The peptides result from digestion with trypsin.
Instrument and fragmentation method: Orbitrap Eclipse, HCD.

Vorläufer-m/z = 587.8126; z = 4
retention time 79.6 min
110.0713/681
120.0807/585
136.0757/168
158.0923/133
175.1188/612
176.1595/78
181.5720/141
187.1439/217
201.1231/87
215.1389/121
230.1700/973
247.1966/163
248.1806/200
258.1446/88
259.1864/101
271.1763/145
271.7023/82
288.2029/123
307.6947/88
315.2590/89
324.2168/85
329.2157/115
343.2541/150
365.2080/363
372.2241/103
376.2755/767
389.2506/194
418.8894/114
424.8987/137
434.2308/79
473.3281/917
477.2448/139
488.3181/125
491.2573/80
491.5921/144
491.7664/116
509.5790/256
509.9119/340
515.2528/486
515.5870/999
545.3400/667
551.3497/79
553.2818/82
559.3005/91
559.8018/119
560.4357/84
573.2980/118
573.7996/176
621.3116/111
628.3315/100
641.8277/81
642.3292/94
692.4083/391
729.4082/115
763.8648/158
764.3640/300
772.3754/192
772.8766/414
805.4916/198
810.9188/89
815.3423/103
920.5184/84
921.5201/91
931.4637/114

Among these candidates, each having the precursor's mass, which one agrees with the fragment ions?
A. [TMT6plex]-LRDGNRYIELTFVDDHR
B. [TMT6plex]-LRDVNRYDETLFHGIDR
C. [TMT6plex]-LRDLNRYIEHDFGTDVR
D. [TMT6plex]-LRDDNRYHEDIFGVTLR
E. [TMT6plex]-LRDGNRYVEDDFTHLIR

Option D: [TMT6plex]-LRDDNRYHEDIFGVTLR.

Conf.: 99%
Peaks accounted for:
230.1700  cleaved tag
110.0713  imm. H
545.3400  y5
175.1188  y1
120.0807  imm. F
515.2528  b10^3
692.4083  y6
365.2080  b4^2
187.1439  int. TL-28
805.4916  y7
389.2506  y3
772.3754  b10^2
136.0757  imm. Y
763.8648  b10-17^2
343.2541  b1
271.1763  y2-17
158.0923  y1-17
488.3181  y4
288.2029  y2
215.1389  int. TL
573.2980  b7-17^2
491.7664  b6-17^2
729.4082  b4
372.2241  y3-17
642.3292  b8-17^2+i
921.5201  y8+i
315.2590  a1
307.6947  b3^2
258.1446  int. GVT
201.1231  int. VT
920.5184  y8
641.8277  b8-17^2